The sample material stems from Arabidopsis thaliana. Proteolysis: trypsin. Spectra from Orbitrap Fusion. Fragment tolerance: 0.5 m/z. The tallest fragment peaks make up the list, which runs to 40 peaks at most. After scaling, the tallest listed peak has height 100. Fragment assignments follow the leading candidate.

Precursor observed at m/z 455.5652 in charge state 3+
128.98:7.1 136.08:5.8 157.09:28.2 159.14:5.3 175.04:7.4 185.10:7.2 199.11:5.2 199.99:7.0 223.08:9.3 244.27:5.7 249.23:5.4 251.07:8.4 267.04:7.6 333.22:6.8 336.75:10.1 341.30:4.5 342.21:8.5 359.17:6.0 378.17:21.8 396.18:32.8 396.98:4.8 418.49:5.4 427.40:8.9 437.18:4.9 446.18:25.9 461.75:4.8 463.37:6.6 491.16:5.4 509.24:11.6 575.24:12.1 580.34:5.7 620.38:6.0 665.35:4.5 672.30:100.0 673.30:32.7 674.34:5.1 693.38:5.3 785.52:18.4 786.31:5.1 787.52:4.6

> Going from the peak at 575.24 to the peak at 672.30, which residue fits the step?
The distance between the peaks is 97.06, which fits the residue mass of proline (P), 97.05.

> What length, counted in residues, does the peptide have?
12 residues.

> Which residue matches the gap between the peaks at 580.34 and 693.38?
The observed gap, 113.04, agrees with the residue mass of leucine or isoleucine (L/I), 113.08.

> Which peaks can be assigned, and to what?
ion	m/z
y(1) +R	175.04
y(3) +PS	359.17
y(4) +S	446.18
y(5) +E	575.24
y(6) +P	672.30
y(6)++	336.75
y(7) +I	785.52
y(8)++ +H	461.75
b(2) +AL	185.10
b(5) +EEH	580.34
b(6) +I	693.38
b(7)++ +P	396.18
y(3)-NH3	342.21
a(2) or y(1)-H2O	157.09
y(6) M+1	673.30

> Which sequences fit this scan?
{"ALEEHIPESPSR": 0.99}

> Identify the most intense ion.
m/z 672.30 is assigned as y(6), that is, the last 6 residues (PESPSR), charge 1+.

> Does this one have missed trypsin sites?
No site was missed.

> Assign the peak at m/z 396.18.
The ion at m/z 396.18 is b(7)++, corresponding to the first 7 residues (ALEEHIP), charge 2+.

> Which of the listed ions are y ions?
y1, y3, y4, y5, y6, y7 and y8.